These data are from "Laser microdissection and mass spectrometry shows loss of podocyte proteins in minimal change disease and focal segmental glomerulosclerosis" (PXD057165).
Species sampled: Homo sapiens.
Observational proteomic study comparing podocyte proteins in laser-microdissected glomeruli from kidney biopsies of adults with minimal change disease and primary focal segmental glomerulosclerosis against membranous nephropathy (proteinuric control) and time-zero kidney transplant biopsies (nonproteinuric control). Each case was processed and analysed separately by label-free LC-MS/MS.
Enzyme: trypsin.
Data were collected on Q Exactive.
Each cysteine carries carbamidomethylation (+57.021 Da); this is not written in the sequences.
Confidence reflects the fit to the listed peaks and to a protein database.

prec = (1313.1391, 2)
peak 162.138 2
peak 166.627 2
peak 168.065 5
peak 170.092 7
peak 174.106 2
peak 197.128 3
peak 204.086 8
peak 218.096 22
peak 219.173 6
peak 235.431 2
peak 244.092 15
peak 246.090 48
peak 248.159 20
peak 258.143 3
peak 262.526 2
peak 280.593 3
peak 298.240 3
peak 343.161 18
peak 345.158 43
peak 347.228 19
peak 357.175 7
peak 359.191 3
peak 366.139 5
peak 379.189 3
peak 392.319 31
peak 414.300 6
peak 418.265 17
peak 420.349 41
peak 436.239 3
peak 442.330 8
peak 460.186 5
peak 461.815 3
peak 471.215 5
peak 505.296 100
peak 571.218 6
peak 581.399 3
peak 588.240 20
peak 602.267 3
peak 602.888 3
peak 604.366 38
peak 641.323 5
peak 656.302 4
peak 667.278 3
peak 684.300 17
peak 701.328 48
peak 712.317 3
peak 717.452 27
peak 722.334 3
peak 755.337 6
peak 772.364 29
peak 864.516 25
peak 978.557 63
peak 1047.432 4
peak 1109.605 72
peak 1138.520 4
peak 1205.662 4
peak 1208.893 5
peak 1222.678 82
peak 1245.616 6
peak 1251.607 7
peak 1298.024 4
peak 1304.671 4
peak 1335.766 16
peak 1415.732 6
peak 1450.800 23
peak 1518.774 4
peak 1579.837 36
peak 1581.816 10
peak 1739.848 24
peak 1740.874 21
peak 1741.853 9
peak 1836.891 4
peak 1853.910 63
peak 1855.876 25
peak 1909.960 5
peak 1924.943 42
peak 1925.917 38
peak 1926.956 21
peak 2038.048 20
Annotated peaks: 248.159 y2; 347.228 y3; 418.265 y4; 505.296 y5; 604.366 y6; 717.452 y7; 864.516 y8; 978.557 y9; 1109.605 y10; 1222.678 y11; 1335.766 y12; 1450.800 y13; 1579.837 y14; 1739.848 y15; 1853.910 y16; 1924.943 y17; 2038.048 y18; 246.090 b2; 345.158 b3; 460.186 b4; 588.240 b5; 701.328 b6; 772.364 b7; 1205.662 y11-NH3; 1836.891 y16-NH3; 571.218 b5-NH3; 684.300 b6-NH3; 755.337 b7-NH3; 218.096 a2; 244.092 internal DQ; 258.143 internal VSA; 343.161 internal VDQ; 357.175 internal DQL; 359.191 internal SAVT
Interpretation: NMVDQLANCEDILMNFLVSAVTK 0.99
PTMs: only the fixed ones
Formula: C112H185N29O37S3
Share of listed intensity explained: 74%
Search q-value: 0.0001
Protein: Exostosin-1 (EXT1, Q16394)
Measured neutral mass: 2624.264 Da
Order not shown by the fragments: N1-M2, T22-K23